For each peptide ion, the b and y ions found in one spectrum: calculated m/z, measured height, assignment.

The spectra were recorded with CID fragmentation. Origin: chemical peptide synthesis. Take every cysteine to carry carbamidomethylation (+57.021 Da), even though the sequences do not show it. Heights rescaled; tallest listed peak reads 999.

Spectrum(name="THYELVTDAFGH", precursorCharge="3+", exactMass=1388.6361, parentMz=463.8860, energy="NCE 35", mz_array=np.array([156.077, 213.098, 216.106, 239.114, 266.114, 273.619, 322.656, 324.143, 360.167, 372.190, 373.677, 402.177, 422.714, 430.219, 431.204, 480.227, 494.740, 515.746, 531.220, 546.231, 576.272, 589.280, 617.791, 644.304, 647.278, 743.372, 746.347, 844.420, 859.431, 959.447, 1030.484]), intensity_array=np.array([36, 48, 7, 100, 4, 60, 33, 999, 318, 713, 113, 12, 409, 11, 335, 143, 2, 406, 83, 399, 8, 59, 14, 433, 675, 513, 21, 35, 1, 14, 4]), ann=["y1", "y2", "y4^2+", "b2", "b4^2+", "y5^2+", "b5^2+", "y6^2+", "y3", "b6^2+", "y7^2+", "b3", "b7^2+", "y8^2+", "y4", "b8^2+", "y9^2+", "b9^2+", "b4", "y5", "y10^2+", "b10^2+", "b11^2+", "b5", "y6", "b6", "y7", "b7", "y8", "b8", "b9"])

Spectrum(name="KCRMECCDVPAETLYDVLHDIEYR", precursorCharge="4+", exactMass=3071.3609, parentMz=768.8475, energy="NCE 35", mz_array=np.array([223.121, 234.116, 278.136, 289.121, 289.133, 315.831, 338.182, 342.464, 348.172, 348.854, 353.162, 387.196, 416.701, 433.177, 441.551, 445.234, 446.180, 467.225, 473.243, 479.245, 513.193, 522.777, 546.556, 570.706, 576.274, 580.291, 580.309, 584.251, 611.972, 620.240, 638.605, 661.822, 668.767, 683.337, 695.336, 704.285, 705.317, 718.364, 736.681, 747.665, 768.807, 768.888, 793.351, 819.331, 831.694, 832.395, 833.410, 865.348, 868.928, 869.388, 875.873, 917.455, 928.752, 945.479, 957.404, 966.989, 982.096, 1014.918, 1024.502, 1044.547, 1064.452, 1104.518, 1120.994, 1140.405, 1159.574, 1184.533, 1189.523, 1239.474, 1247.037, 1303.579, 1314.574, 1322.638, 1336.526, 1368.100, 1392.625, 1407.564, 1435.722, 1449.632, 1472.640, 1536.606, 1536.769, 1736.849, 1833.902]), intensity_array=np.array([1, 2, 6, 10, 10, 7, 141, 18, 5, 5, 15, 13, 83, 14, 25, 18, 14, 44, 31, 9, 61, 59, 34, 176, 34, 138, 138, 33, 139, 499, 55, 99, 49, 102, 203, 139, 119, 95, 245, 91, 3, 3, 52, 137, 51, 373, 221, 45, 108, 105, 156, 999, 56, 166, 69, 189, 189, 132, 87, 82, 117, 29, 99, 50, 68, 18, 17, 117, 7, 5, 1, 61, 3, 15, 1, 5, 7, 1, 1, 9, 9, 1, 1]), ann=["b3^2+", "y3^2+", "y6^3+", "b6^3+", "b2", "y7^3+", "y2", "b7^3+", "y5^2+", "y8^3+", "b5^2+", "y9^3+", "y6^2+", "b6^2+", "y10^3+", "b3", "b10^3+", "y3", "y7^2+", "y11^3+", "b7^2+", "y8^2+", "b13^3+", "b8^2+", "b4", "y9^2+", "y4", "b14^3+", "y15^3+", "b9^2+", "b15^3+", "y10^2+", "b10^2+", "y17^3+", "y5", "b11^2+", "b5", "y11^2+", "y18^3+", "b18^3+", "b12^2+", "y12^2+", "b19^3+", "b13^2+", "b20^3+", "y6", "y13^2+", "b6", "y14^2+", "b21^3+", "b14^2+", "y15^2+", "y22^3+", "y7", "b15^2+", "y16^2+", "y23^3+", "b16^2+", "y17^2+", "y8", "b17^2+", "y18^2+", "b18^2+", "b8", "y9", "y19^2+", "b19^2+", "b9", "b20^2+", "b21^2+", "y21^2+", "y10", "b10", "b22^2+", "y22^2+", "b11", "y11", "b23^2+", "y23^2+", "b12", "y12", "y14", "y15"])

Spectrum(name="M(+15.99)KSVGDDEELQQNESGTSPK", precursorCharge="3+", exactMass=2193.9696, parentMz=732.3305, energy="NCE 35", mz_array=np.array([231.623, 244.166, 245.137, 260.133, 276.138, 317.647, 331.198, 353.174, 363.170, 375.160, 410.196, 432.245, 439.682, 462.238, 474.225, 489.267, 504.203, 519.260, 538.254, 560.745, 576.299, 594.796, 624.774, 634.286, 659.318, 688.804, 705.341, 723.839, 745.825, 749.313, 781.352, 810.346, 819.384, 838.866, 853.862, 867.377, 878.356, 882.373, 916.911, 932.897, 947.443, 960.427, 1007.399, 1024.474, 1075.501, 1120.483, 1188.585, 1248.541, 1317.628, 1376.600]), intensity_array=np.array([7, 240, 37, 7, 73, 6, 529, 32, 29, 33, 17, 96, 57, 89, 197, 305, 256, 48, 474, 493, 593, 341, 887, 149, 159, 582, 588, 127, 153, 117, 33, 566, 999, 24, 217, 92, 176, 117, 65, 772, 960, 77, 507, 30, 506, 407, 95, 189, 24, 20]), ann=["b4^2+", "y2", "y5^2+", "b5^2+", "b2", "b6^2+", "y3", "y7^2+", "b3", "b7^2+", "y8^2+", "y4", "b8^2+", "b4", "y9^2+", "y5", "b9^2+", "b5", "y10^2+", "b10^2+", "y6", "y11^2+", "b11^2+", "b6", "y12^2+", "b12^2+", "y7", "y13^2+", "b13^2+", "b7", "y14^2+", "b14^2+", "y8", "y15^2+", "b15^2+", "y16^2+", "b8", "b16^2+", "y17^2+", "b17^2+", "y9", "y18^2+", "b9", "y19^2+", "y10", "b10", "y11", "b11", "y12", "b12"])

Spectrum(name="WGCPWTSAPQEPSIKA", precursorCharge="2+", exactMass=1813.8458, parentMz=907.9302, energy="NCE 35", mz_array=np.array([331.234, 404.139, 418.266, 435.240, 501.191, 514.275, 515.319, 644.361, 657.838, 687.271, 706.364, 772.420, 786.380, 788.318, 814.891, 863.406, 869.473, 875.350, 940.510, 946.388, 1027.542, 1043.440, 1128.589, 1171.499, 1300.542, 1314.669, 1397.594, 1411.722, 1484.626, 1571.752, 1597.710, 1628.774]), intensity_array=np.array([10, 282, 12, 1, 19, 4, 473, 68, 16, 90, 151, 29, 255, 115, 24, 10, 999, 64, 287, 253, 401, 4, 303, 52, 355, 44, 8, 797, 13, 8, 97, 7]), ann=["y3", "b3", "y4", "y8^2+", "b4", "y10^2+", "y5", "y6", "y12^2+", "b5", "y13^2+", "y7", "y14^2+", "b6", "y15^2+", "b15^2+", "y8", "b7", "y9", "b8", "y10", "b9", "y11", "b10", "b11", "y12", "b12", "y13", "b13", "y14", "b14", "y15"])

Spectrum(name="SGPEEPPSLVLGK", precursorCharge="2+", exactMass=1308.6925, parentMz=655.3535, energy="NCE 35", mz_array=np.array([204.134, 242.114, 317.218, 357.231, 371.156, 405.758, 416.287, 500.199, 529.371, 583.327, 597.251, 611.838, 616.403, 694.304, 713.456, 781.336, 810.508, 894.420, 939.551, 993.489, 1068.594, 1106.573, 1163.594, 1165.646]), intensity_array=np.array([11, 4, 34, 7, 37, 1, 22, 300, 6, 419, 9, 17, 2, 1, 26, 3, 999, 22, 106, 58, 16, 57, 6, 2]), ann=["y2", "b3", "y3", "y7^2+", "b4", "y8^2+", "y4", "b5", "y5", "y11^2+", "b6", "y12^2+", "y6", "b7", "y7", "b8", "y8", "b9", "y9", "b10", "y10", "b11", "b12", "y11"])

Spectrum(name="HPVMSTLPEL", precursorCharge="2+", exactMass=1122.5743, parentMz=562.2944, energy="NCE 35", mz_array=np.array([235.119, 261.145, 327.157, 334.187, 358.197, 383.699, 432.226, 465.228, 471.281, 496.747, 572.329, 653.308, 659.361, 766.392, 790.401, 863.444, 889.470, 992.487]), intensity_array=np.array([8, 16, 1, 8, 974, 3, 46, 22, 29, 235, 1, 20, 6, 999, 5, 26, 7, 88]), ann=["b2", "y2", "b6^2+", "b3", "y3", "b7^2+", "b8^2+", "b4", "y4", "b9^2+", "y5", "b6", "y6", "b7", "y7", "b8", "y8", "b9"])

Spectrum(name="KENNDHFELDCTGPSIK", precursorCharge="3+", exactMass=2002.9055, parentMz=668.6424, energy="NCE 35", mz_array=np.array([258.145, 260.197, 301.132, 347.229, 369.662, 372.188, 381.694, 439.208, 443.196, 444.282, 486.231, 495.750, 501.303, 507.717, 560.271, 564.259, 601.258, 602.351, 621.773, 633.805, 702.335, 738.317, 752.312, 759.848, 762.381, 780.823, 816.870, 829.349, 872.865, 873.891, 877.408, 885.385, 929.407, 938.413, 990.492, 1014.428, 1119.535, 1127.512, 1242.539, 1266.604, 1403.662, 1503.617, 1560.638]), intensity_array=np.array([17, 37, 10, 100, 238, 18, 51, 15, 304, 166, 20, 43, 276, 999, 21, 378, 164, 329, 823, 247, 295, 586, 196, 45, 587, 257, 24, 15, 160, 357, 739, 71, 622, 905, 694, 55, 437, 19, 14, 115, 4, 3, 2]), ann=["b2", "y2", "b5^2+", "y3", "b6^2+", "b3", "y7^2+", "y8^2+", "b7^2+", "y4", "b4", "y9^2+", "y5", "b8^2+", "y10^2+", "b9^2+", "b5", "y6", "b10^2+", "y11^2+", "y12^2+", "b6", "b12^2+", "y13^2+", "y7", "b13^2+", "y14^2+", "b14^2+", "b15^2+", "y15^2+", "y8", "b7", "b16^2+", "y16^2+", "y9", "b8", "y10", "b9", "b10", "y11", "y12", "b12", "b13"])

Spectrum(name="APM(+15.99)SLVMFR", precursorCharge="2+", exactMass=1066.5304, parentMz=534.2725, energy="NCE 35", mz_array=np.array([169.097, 175.119, 316.133, 322.187, 333.194, 403.165, 450.228, 453.228, 498.754, 516.249, 552.296, 615.317, 665.380, 746.358, 752.412, 893.426, 899.448, 996.501]), intensity_array=np.array([25, 31, 25, 110, 4, 38, 205, 312, 999, 257, 641, 120, 142, 42, 383, 37, 233, 5]), ann=["b2", "y1", "b3", "y2", "y5^2+", "b4", "y7^2+", "y3", "y8^2+", "b5", "y4", "b6", "y5", "b7", "y6", "b8", "y7", "y8"])

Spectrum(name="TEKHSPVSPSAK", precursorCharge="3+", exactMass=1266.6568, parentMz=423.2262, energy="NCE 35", mz_array=np.array([147.113, 153.095, 180.100, 218.150, 231.098, 245.137, 292.145, 294.671, 305.182, 343.198, 359.193, 386.714, 390.206, 402.235, 433.722, 455.243, 482.248, 489.267, 496.251, 519.291, 561.283, 583.283, 588.335, 680.336, 685.388, 772.420, 779.405, 866.437, 909.479, 963.489]), intensity_array=np.array([80, 7, 12, 32, 156, 57, 312, 20, 53, 839, 50, 458, 451, 999, 70, 191, 45, 511, 94, 369, 152, 319, 128, 7, 262, 19, 12, 8, 24, 3]), ann=["y1", "y3^2+", "b3^2+", "y2", "b2", "y5^2+", "b5^2+", "y6^2+", "y3", "y7^2+", "b3", "y8^2+", "b7^2+", "y4", "b8^2+", "y9^2+", "b9^2+", "y5", "b4", "y10^2+", "b11^2+", "b5", "y6", "b6", "y7", "y8", "b7", "b8", "y9", "b9"])

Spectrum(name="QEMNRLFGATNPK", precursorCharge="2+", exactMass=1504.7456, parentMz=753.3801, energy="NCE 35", mz_array=np.array([244.166, 258.108, 294.161, 358.208, 386.692, 389.149, 424.237, 459.256, 460.226, 488.737, 502.288, 503.192, 524.256, 530.293, 559.309, 587.315, 624.830, 631.801, 659.293, 680.327, 689.351, 734.383, 772.377, 847.467, 919.445, 976.467, 1003.568, 1047.504, 1117.611, 1148.552, 1248.652, 1262.595, 1359.647, 1377.694]), intensity_array=np.array([300, 29, 5, 103, 12, 38, 46, 133, 36, 28, 38, 31, 27, 70, 40, 293, 351, 192, 152, 125, 212, 175, 106, 140, 326, 85, 53, 244, 57, 228, 59, 999, 56, 67]), ann=["y2", "b2", "y6^2+", "y3", "b6^2+", "b3", "y8^2+", "y4", "b7^2+", "b8^2+", "y9^2+", "b4", "b9^2+", "y5", "y10^2+", "y6", "y11^2+", "b11^2+", "b5", "b12^2+", "y12^2+", "y7", "b6", "y8", "b7", "b8", "y9", "b9", "y10", "b10", "y11", "b11", "b12", "y12"])

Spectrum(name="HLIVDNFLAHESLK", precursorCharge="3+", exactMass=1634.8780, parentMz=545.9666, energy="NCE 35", mz_array=np.array([251.150, 260.197, 289.668, 307.169, 342.687, 347.229, 364.234, 399.229, 420.224, 463.303, 472.764, 476.271, 476.766, 512.285, 529.785, 578.330, 580.814, 587.299, 613.330, 636.833, 645.336, 684.367, 688.852, 692.373, 693.375, 745.394, 749.917, 797.452, 839.441, 944.520, 952.525, 1023.562, 1058.563, 1160.621, 1173.590, 1272.658]), intensity_array=np.array([191, 7, 1, 55, 62, 50, 49, 103, 61, 38, 46, 107, 107, 24, 305, 138, 50, 55, 219, 185, 98, 567, 117, 283, 999, 59, 363, 204, 354, 17, 32, 34, 9, 1, 15, 6]), ann=["b2", "y2", "b5^2+", "y5^2+", "y6^2+", "y3", "b3", "y7^2+", "b7^2+", "b4", "y8^2+", "y4", "b8^2+", "b9^2+", "y9^2+", "b5", "b10^2+", "y10^2+", "y5", "y11^2+", "b11^2+", "y6", "b12^2+", "b6", "y12^2+", "b13^2+", "y13^2+", "y7", "b7", "y8", "b8", "b9", "y9", "b10", "y10", "y11"])

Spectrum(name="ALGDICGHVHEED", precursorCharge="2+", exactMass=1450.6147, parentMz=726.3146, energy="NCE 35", mz_array=np.array([242.150, 263.087, 357.177, 383.162, 392.130, 411.672, 462.224, 470.261, 491.688, 529.189, 530.753, 548.230, 595.275, 605.743, 628.257, 630.292, 634.254, 659.796, 687.313, 690.796, 765.316, 822.338, 824.372, 923.440, 982.368, 1060.499, 1095.452, 1189.542, 1210.479, 1267.501, 1318.584, 1380.585]), intensity_array=np.array([6, 5, 122, 5, 33, 4, 4, 69, 15, 186, 101, 122, 377, 76, 112, 164, 734, 999, 27, 146, 84, 289, 147, 215, 425, 259, 196, 60, 27, 166, 1, 1]), ann=["b3", "y2", "b4", "y6^2+", "y3", "y7^2+", "b9^2+", "b5", "y8^2+", "y4", "b10^2+", "y9^2+", "b11^2+", "y10^2+", "y5", "b6", "y11^2+", "b12^2+", "b7", "y12^2+", "y6", "y7", "b8", "b9", "y8", "b10", "y9", "b11", "y10", "y11", "b12", "y12"])

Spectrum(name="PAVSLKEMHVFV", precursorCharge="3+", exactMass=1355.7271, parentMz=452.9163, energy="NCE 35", mz_array=np.array([169.097, 251.145, 265.155, 268.166, 298.692, 316.665, 355.198, 363.213, 364.223, 381.186, 428.733, 445.234, 468.282, 497.263, 501.282, 545.292, 546.797, 594.826, 596.377, 620.331, 630.344, 632.323, 725.419, 761.365, 856.460, 889.460, 993.519, 1002.544, 1089.576, 1092.587]), intensity_array=np.array([122, 2, 440, 76, 15, 2, 96, 35, 40, 20, 21, 12, 60, 775, 45, 60, 999, 319, 48, 455, 247, 31, 12, 61, 4, 5, 8, 1, 2, 1]), ann=["b2", "y4^2+", "y2", "b3", "b6^2+", "y5^2+", "b4", "b7^2+", "y3", "y6^2+", "b8^2+", "y7^2+", "b5", "b9^2+", "y4", "y9^2+", "b10^2+", "y10^2+", "b6", "b11^2+", "y11^2+", "y5", "b7", "y6", "b8", "y7", "b9", "y8", "y9", "b10"])

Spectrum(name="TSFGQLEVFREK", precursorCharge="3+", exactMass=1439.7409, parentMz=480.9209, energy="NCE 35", mz_array=np.array([138.581, 147.113, 189.087, 276.155, 290.166, 336.155, 339.700, 393.177, 404.222, 432.257, 460.764, 521.235, 524.793, 579.325, 583.304, 634.320, 647.825, 670.354, 678.393, 763.362, 807.436, 862.430, 920.520, 1009.499]), intensity_array=np.array([1, 2, 118, 1, 3, 5, 21, 2, 6, 3, 999, 2, 15, 10, 1, 2, 4, 231, 12, 3, 3, 1, 2, 1]), ann=["y2^2+", "y1", "b2", "y2", "y4^2+", "b3", "y5^2+", "b4", "y6^2+", "y3", "y7^2+", "b5", "y8^2+", "y4", "b10^2+", "b6", "b11^2+", "y11^2+", "y5", "b7", "y6", "b8", "y7", "b9"])